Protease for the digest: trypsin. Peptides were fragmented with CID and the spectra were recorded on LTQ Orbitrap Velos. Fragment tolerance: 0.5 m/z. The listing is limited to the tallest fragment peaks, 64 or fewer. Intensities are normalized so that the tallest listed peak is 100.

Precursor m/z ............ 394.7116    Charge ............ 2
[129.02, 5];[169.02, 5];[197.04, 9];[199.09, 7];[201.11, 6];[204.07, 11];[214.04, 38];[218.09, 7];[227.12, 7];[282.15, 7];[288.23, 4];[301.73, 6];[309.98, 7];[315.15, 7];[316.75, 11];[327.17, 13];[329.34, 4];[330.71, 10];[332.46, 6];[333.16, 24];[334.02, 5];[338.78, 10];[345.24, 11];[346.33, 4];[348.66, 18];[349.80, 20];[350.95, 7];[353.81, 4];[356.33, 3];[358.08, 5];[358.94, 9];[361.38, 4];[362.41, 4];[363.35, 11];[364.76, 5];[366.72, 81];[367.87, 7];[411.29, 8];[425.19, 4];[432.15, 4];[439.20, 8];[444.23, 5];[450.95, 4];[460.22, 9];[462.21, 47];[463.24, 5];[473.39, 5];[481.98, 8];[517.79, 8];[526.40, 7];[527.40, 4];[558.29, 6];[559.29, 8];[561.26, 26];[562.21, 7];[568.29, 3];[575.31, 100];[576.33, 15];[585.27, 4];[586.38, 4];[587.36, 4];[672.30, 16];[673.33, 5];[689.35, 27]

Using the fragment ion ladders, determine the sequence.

For the precursor at m/z 394.7116 in charge state 2+, the neutral mass is 787.409 Da.

y series, C-terminal residue first, counted from water plus a proton (19.018):
y2 204.07: +185.05 = a mass that would fit A + N, or G + K/Q
y3 333.16: +129.09 = E
y4 462.21: +129.05 = E
y5 575.31: +113.10 = L/I
y6 689.35: +114.04 = N
Interval from the last y ion to the full peptide (MH+): 99.07 = V

b ladder, starting at 1.007 for a proton, read from the N-terminus:
b2 214.04: +213.03 = a mass that would fit G + R, or N + V
b3 327.17: +113.13 = L/I
b5 585.27: +258.10 = a mass that would fit E + E
MH+ minus water minus the last b ion: 185.14 = a mass that would fit A + N, or G + K/Q

From these steps alone: VNLEE<185.05>. Mass does not tell L from I, so L stands for either.

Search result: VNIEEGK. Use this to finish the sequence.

Gap 185.05 -> GK (185.116)
Peptide mass: 787.408 Da (calculated).

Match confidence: very strong, 98%
Interpreted peaks:
- b2-NH3, 197.04
- y2, 204.07
- b2, 214.04
- y3-H2O, 315.15
- b3, 327.17
- y3, 333.16
- y6 2+, 345.24
- b4-NH3, 439.20
- y4-H2O, 444.23
- y4, 462.21
- y4 M+1, 463.24
- y5-NH3, 558.29
- b5-NH3, 568.29
- y5, 575.31
- y5 M+1, 576.33
- b5, 585.27
- y6-NH3, 672.30
- y6-NH3 M+1, 673.33
- y6, 689.35